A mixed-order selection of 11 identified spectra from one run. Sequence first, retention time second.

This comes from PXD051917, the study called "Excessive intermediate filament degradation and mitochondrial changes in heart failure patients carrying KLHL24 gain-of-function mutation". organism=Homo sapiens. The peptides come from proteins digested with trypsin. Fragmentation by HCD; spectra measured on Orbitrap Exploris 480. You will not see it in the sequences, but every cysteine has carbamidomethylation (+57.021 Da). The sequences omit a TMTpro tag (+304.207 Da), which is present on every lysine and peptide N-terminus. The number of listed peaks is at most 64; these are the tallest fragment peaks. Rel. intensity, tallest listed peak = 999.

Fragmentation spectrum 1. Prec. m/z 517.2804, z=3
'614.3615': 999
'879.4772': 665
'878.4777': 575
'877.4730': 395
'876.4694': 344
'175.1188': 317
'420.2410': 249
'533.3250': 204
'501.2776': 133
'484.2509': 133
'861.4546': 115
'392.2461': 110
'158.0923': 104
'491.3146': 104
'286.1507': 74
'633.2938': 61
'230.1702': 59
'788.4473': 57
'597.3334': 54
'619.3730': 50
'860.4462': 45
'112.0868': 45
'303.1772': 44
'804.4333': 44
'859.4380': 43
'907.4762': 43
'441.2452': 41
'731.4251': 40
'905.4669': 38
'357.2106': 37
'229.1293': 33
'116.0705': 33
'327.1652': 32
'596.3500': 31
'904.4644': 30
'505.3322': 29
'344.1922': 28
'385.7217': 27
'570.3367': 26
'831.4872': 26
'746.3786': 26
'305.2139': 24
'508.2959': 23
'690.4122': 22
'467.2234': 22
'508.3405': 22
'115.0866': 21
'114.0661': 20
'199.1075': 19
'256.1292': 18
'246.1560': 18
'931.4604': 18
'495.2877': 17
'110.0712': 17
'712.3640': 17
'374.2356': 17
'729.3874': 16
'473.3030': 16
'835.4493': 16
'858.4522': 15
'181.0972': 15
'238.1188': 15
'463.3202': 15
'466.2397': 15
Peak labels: 175.1188 = y(1), 392.2461 = b(1), 158.0923 = y(1)-NH3, 491.3146 = b(2), 286.1507 = y(2)-NH3, 633.2938 = y(5), 619.3730 = b(3), 112.0868 = imm(R-NH3), 303.1772 = y(2), 746.3786 = y(6), 305.2139 = intact tag, 690.4122 = b(4), 931.4604 = y(8), 473.3030 = b(2)-H2O, 463.3202 = a(2)
Proposed peptide: SVQANLDQSQR (almost certain)
Eluted at 58.2 min

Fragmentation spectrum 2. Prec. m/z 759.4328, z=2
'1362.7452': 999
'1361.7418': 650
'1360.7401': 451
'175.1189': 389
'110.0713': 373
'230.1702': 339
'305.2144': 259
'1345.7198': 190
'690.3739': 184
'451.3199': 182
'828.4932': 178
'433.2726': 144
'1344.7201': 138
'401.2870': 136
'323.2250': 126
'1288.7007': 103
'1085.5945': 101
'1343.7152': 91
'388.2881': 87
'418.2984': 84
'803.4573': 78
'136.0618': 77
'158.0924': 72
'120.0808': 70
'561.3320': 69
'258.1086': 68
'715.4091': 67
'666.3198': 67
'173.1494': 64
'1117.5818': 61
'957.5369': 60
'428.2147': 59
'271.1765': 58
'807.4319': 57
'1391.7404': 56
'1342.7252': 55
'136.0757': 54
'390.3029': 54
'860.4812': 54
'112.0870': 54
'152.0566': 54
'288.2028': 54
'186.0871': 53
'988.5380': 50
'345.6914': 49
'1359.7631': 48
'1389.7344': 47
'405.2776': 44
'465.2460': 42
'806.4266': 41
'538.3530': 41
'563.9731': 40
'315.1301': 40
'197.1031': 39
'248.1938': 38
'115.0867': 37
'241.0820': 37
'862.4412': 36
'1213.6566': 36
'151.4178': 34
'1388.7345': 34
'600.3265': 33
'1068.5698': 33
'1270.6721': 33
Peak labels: 175.1189 = y(1), 305.2144 = intact tag, 690.3739 = b(3), 828.4932 = y(7), 433.2726 = b(1), 401.2870 = y(3), 1085.5945 = y(9), 803.4573 = b(4), 158.0924 = y(1)-NH3, 561.3320 = b(2), 715.4091 = y(6), 1117.5818 = b(7), 957.5369 = y(8), 428.2147 = internal-QELG, 271.1765 = y(2)-NH3, 860.4812 = b(5), 112.0870 = imm(R-NH3), 288.2028 = y(2), 988.5380 = b(6), 405.2776 = a(1), 315.1301 = internal-GQE, 1068.5698 = y(9)-NH3
Proposed peptide: QQELGQELLR (almost certain)
Eluted at 85.1 min

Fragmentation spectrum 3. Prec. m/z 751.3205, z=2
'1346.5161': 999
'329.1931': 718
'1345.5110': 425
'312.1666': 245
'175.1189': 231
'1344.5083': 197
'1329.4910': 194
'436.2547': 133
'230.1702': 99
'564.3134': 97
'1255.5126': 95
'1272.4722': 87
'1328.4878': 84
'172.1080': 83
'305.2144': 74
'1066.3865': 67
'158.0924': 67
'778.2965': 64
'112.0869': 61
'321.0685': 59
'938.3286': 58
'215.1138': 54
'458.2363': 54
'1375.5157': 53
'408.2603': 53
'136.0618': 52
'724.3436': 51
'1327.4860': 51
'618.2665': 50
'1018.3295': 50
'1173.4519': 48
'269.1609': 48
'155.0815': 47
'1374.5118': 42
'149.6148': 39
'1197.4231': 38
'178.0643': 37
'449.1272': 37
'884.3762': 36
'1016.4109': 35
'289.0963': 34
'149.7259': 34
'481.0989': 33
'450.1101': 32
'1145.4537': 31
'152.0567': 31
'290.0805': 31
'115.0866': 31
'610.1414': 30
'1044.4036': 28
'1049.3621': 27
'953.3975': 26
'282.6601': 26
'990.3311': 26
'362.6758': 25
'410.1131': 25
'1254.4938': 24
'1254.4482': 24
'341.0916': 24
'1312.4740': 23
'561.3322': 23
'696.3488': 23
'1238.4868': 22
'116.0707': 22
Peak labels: 329.1931 = y(3), 312.1666 = y(3)-NH3, 175.1189 = y(1), 436.2547 = b(1), 564.3134 = b(2), 305.2144 = intact tag, 1066.3865 = y(8), 158.0924 = y(1)-NH3, 778.2965 = y(6), 112.0869 = imm(R-NH3), 938.3286 = y(7), 215.1138 = y(2)-NH3, 458.2363 = y(4), 408.2603 = a(1), 724.3436 = b(3), 618.2665 = y(5), 1173.4519 = b(6), 449.1272 = internal-QCC, 884.3762 = b(4), 1016.4109 = a(5), 481.0989 = internal-CCC, 450.1101 = internal-CCE, 1145.4537 = a(6), 610.1414 = internal-CCCE, 1044.4036 = b(5), 1049.3621 = y(8)-NH3, 696.3488 = a(3)
Proposed peptide: MQCCCEPGR (almost certain)
Eluted at 50.1 min

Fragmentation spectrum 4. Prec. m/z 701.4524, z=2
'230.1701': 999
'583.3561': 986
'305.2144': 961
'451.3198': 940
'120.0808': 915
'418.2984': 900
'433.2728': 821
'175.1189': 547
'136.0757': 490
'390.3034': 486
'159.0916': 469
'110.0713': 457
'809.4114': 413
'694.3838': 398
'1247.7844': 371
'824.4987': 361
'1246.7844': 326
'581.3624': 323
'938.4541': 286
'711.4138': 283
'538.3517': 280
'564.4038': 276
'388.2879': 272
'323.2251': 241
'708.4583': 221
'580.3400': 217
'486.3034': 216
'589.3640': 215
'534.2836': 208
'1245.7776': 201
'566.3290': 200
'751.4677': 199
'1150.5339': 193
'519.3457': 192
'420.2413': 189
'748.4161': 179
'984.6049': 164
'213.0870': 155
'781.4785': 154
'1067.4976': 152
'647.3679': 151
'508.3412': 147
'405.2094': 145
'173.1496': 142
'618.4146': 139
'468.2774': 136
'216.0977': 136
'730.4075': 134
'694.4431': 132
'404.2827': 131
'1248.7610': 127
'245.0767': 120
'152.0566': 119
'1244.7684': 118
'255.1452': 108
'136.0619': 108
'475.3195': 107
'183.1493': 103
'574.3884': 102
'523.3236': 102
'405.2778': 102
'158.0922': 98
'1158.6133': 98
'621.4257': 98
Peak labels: 305.2144 = intact tag, 451.3198 = y(1), 418.2984 = b(1), 136.0757 = imm(Y), 390.3034 = a(1), 581.3624 = b(2), 538.3517 = y(2), 708.4583 = y(4), 751.4677 = b(4), 984.6049 = y(6), 694.4431 = b(3)
Proposed peptide: IYLGLSK (highly likely)
Another precursor seems to contribute: QFNDEETLLQPPLTR, 3+, precursor 702.38. Ions: 175.1189 = y(1), 486.3034 = y(4), 580.3400 = b(2), 583.3561 = y(5), 694.3838 = b(3), 711.4138 = y(6), 809.4114 = b(4), 824.4987 = y(7), 938.4541 = b(5), 1067.4976 = b(6)
Eluted at 103.1 min

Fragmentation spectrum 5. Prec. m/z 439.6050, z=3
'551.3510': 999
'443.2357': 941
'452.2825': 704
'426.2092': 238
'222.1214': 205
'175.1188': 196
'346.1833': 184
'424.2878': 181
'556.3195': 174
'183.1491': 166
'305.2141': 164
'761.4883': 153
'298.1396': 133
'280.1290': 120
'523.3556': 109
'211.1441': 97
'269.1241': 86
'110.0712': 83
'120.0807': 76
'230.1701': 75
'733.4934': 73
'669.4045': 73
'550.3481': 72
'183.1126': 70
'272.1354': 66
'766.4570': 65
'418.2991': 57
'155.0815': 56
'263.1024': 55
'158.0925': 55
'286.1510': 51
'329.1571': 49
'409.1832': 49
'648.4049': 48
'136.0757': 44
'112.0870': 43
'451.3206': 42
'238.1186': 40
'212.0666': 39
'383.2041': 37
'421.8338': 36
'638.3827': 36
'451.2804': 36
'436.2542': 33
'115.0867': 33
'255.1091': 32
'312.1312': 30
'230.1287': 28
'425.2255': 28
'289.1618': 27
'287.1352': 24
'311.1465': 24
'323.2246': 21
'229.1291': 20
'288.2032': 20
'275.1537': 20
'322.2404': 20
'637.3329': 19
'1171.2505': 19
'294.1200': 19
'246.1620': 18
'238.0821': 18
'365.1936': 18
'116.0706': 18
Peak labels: 551.3510 = b(2), 443.2357 = y(4), 452.2825 = b(1), 426.2092 = y(4)-NH3, 222.1214 = y(4)^2, 175.1188 = y(1), 346.1833 = y(3), 424.2878 = a(1), 556.3195 = y(5), 183.1491 = internal-PL-CO, 305.2141 = intact tag, 761.4883 = b(4), 523.3556 = a(2), 211.1441 = internal-PL, 269.1241 = internal-PGN, 120.0807 = imm(F), 733.4934 = a(4), 669.4045 = y(6), 272.1354 = y(2)-NH3, 766.4570 = y(7), 155.0815 = internal-PG, 158.0925 = y(1)-NH3, 329.1571 = y(3)-NH3, 648.4049 = b(3), 112.0870 = imm(R-NH3), 425.2255 = y(4)-H2O, 289.1618 = y(2)
Proposed peptide: FVPLLPGNR (almost certain)
Eluted at 106.1 min

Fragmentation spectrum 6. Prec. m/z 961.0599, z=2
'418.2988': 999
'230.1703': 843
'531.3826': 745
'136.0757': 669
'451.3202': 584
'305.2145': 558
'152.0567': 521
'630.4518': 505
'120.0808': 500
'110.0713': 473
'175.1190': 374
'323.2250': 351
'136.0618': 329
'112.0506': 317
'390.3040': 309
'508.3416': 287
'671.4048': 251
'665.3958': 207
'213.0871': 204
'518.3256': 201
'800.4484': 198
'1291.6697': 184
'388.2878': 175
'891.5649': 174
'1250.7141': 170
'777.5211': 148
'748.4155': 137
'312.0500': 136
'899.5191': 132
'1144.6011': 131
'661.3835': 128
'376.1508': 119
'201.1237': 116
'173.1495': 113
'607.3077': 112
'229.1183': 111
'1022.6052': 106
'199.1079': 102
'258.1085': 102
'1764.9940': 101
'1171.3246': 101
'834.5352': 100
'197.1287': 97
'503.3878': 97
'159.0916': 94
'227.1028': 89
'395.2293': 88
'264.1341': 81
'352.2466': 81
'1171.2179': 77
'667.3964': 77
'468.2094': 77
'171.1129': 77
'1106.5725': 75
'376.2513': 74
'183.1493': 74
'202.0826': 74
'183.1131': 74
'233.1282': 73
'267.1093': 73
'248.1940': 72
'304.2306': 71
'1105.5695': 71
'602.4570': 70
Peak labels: 418.2988 = b(1), 531.3826 = b(2), 136.0757 = imm(Y), 451.3202 = y(1), 305.2145 = intact tag, 630.4518 = b(3), 120.0808 = imm(F), 390.3040 = a(1), 508.3416 = y(2), 671.4048 = y(3), 800.4484 = y(4), 1291.6697 = y(9), 891.5649 = b(6), 1250.7141 = b(9), 777.5211 = b(4), 899.5191 = y(5), 1144.6011 = y(8), 201.1237 = internal-VE-CO, 229.1183 = internal-VE, 1022.6052 = b(7), 834.5352 = b(5), 503.3878 = a(2), 602.4570 = a(3)
Proposed peptide: LLVFGGMVEYGK (almost certain)
Eluted at 128.9 min

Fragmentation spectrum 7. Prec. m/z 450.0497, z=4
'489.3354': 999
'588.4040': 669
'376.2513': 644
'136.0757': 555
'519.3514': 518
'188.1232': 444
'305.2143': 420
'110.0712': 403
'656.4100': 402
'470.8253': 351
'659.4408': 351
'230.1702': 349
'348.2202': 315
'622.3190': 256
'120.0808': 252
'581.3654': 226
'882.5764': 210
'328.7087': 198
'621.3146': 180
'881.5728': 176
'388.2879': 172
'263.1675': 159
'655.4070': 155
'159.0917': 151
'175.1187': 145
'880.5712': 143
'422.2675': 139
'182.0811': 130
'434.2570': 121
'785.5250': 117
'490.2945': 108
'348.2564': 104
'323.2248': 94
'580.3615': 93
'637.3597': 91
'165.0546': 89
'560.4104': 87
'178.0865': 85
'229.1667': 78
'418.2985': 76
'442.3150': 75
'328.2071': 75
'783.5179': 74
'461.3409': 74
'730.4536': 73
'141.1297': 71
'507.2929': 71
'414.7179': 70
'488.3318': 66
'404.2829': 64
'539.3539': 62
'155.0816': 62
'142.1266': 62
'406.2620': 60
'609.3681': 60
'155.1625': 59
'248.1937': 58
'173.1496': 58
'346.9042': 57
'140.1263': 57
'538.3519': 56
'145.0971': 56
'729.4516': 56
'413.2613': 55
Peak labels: 489.3354 = b(2), 588.4040 = b(3), 376.2513 = b(1), 519.3514 = y(4)^2, 305.2143 = intact tag, 470.8253 = y(3)^2, 659.4408 = b(4), 348.2564 = a(1), 560.4104 = a(3), 442.3150 = y(2)^2, 461.3409 = a(2)
Proposed peptide: ALVATPGKK (almost certain)
Eluted at 78.0 min

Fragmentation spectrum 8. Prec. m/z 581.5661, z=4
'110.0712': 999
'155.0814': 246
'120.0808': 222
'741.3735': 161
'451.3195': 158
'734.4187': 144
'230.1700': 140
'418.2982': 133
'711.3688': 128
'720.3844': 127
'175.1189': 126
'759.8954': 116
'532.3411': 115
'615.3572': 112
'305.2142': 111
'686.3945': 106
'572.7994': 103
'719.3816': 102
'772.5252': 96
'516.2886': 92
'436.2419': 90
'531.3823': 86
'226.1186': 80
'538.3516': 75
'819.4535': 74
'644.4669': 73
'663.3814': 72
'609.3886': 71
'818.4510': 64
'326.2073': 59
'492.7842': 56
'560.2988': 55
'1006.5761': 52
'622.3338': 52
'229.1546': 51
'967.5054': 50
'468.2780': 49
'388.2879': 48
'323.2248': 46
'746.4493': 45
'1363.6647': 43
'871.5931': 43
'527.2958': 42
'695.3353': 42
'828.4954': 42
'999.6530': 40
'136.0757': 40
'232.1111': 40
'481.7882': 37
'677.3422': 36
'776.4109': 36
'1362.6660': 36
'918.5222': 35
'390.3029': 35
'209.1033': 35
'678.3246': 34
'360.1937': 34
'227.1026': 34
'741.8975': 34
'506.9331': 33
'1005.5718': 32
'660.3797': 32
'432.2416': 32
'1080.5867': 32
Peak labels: 110.0712 = imm(H), 734.4187 = b(4), 418.2982 = b(1), 175.1189 = y(1), 532.3411 = b(2), 615.3572 = y(6), 305.2142 = intact tag, 686.3945 = y(7), 572.7994 = b(7)^2, 516.2886 = y(5), 436.2419 = b(5)^2, 663.3814 = b(3), 492.7842 = b(6)^2, 622.3338 = b(8)^2, 967.5054 = y(10), 390.3029 = a(1), 209.1033 = internal-AH, 741.8975 = b(11)-H2O^2, 1080.5867 = y(11)
Proposed peptide: INMAHLCVIGSHAVNGVAR (almost certain)
Eluted at 91.7 min

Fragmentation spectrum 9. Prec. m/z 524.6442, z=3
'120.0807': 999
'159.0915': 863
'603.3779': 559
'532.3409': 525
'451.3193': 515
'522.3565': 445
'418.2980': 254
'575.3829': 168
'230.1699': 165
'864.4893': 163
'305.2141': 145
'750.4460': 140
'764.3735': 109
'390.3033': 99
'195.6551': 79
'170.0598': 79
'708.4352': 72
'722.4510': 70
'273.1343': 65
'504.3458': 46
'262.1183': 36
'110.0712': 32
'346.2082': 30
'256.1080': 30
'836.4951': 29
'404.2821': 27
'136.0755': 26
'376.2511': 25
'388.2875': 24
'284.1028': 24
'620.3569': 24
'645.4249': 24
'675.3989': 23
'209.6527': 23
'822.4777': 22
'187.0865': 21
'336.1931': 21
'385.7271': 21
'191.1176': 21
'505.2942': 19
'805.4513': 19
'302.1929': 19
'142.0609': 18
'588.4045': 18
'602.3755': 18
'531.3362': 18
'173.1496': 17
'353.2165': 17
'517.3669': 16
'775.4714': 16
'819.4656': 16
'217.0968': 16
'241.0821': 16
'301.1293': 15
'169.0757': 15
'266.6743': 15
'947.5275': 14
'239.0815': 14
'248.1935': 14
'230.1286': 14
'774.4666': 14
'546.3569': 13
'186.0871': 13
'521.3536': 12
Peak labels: 120.0807 = imm(F), 159.0915 = imm(W), 603.3779 = b(3), 532.3409 = b(2), 451.3193 = y(1), 522.3565 = y(2), 418.2980 = b(1), 575.3829 = a(3), 864.4893 = b(5), 305.2141 = intact tag, 750.4460 = b(4), 390.3033 = a(1), 708.4352 = y(3), 722.4510 = a(4), 273.1343 = internal-NW-CO, 504.3458 = a(2), 262.1183 = internal-FN, 346.2082 = y(3)-NH3^2, 836.4951 = a(5), 822.4777 = y(4), 805.4513 = y(4)-NH3, 301.1293 = internal-NW, 186.0871 = internal-NA
Proposed peptide: INAFNWAK (almost certain)
Eluted at 106.9 min

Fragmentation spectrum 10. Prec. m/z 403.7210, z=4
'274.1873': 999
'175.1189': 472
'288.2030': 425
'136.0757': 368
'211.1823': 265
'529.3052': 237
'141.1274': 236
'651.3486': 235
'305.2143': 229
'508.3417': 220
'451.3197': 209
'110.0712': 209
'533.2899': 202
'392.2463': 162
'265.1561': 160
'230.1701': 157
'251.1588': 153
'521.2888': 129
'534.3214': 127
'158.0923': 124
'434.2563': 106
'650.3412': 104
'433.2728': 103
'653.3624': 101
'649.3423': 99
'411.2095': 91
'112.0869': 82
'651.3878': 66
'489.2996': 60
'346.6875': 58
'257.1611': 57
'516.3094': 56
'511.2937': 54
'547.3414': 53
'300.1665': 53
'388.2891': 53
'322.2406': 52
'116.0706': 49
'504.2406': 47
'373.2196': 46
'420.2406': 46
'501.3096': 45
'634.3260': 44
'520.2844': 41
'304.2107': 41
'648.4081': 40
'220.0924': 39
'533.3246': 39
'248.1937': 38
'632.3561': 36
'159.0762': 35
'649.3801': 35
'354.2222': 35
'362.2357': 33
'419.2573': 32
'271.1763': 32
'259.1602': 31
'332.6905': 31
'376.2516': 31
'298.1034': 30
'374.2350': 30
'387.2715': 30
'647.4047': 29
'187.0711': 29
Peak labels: 136.0757 = imm(Y), 529.3052 = b(2), 305.2143 = intact tag, 508.3417 = y(2), 451.3197 = y(1), 110.0712 = imm(H), 392.2463 = b(1), 265.1561 = b(2)^2, 411.2095 = b(4)^2, 346.6875 = b(3)^2, 511.2937 = b(2)-H2O, 504.2406 = b(6)^2, 501.3096 = a(2)
Proposed peptide: SHYEEGPGK (almost certain)
Eluted at 52.3 min

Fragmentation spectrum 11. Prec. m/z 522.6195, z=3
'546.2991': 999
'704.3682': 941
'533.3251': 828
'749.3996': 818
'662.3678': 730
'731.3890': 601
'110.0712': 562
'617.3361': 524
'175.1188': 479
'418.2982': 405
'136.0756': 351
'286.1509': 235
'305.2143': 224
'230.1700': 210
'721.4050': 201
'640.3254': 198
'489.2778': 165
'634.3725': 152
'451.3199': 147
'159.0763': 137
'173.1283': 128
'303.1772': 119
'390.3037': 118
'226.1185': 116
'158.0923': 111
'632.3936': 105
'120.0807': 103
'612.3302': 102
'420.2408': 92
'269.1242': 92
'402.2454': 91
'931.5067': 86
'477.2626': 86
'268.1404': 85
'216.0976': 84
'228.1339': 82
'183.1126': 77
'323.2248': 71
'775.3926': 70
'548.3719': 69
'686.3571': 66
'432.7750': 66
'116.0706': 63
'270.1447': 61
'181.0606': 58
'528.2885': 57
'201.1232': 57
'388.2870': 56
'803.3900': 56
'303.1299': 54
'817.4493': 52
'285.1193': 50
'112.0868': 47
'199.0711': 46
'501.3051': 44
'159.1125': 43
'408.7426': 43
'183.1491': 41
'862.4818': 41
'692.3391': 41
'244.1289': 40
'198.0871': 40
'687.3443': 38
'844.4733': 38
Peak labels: 546.2991 = y(5), 704.3682 = y(7), 533.3251 = b(2), 749.3996 = b(4), 662.3678 = b(3), 731.3890 = b(4)-H2O, 617.3361 = y(6), 175.1188 = y(1), 418.2982 = b(1), 286.1509 = y(2)-NH3, 305.2143 = intact tag, 721.4050 = a(4), 489.2778 = y(4), 634.3725 = a(3), 159.0763 = internal-SA, 173.1283 = internal-SL-CO, 303.1772 = y(2), 390.3037 = a(1), 226.1185 = internal-GSV-H2O, 158.0923 = y(1)-NH3, 402.2454 = y(3), 931.5067 = b(6)-H2O, 216.0976 = internal-SAG, 228.1339 = internal-VQ, 183.1126 = internal-SL-H2O, 686.3571 = y(7)-H2O, 528.2885 = y(5)-H2O, 201.1232 = internal-SL, 303.1299 = internal-SAGS, 817.4493 = y(8), 112.0868 = imm(R-NH3), 862.4818 = b(5), 244.1289 = internal-GSV, 198.0871 = internal-SAG-H2O, 687.3443 = y(7)-NH3, 844.4733 = b(5)-H2O
Proposed peptide: LDESLSAGSVQR (almost certain)
Eluted at 76.7 min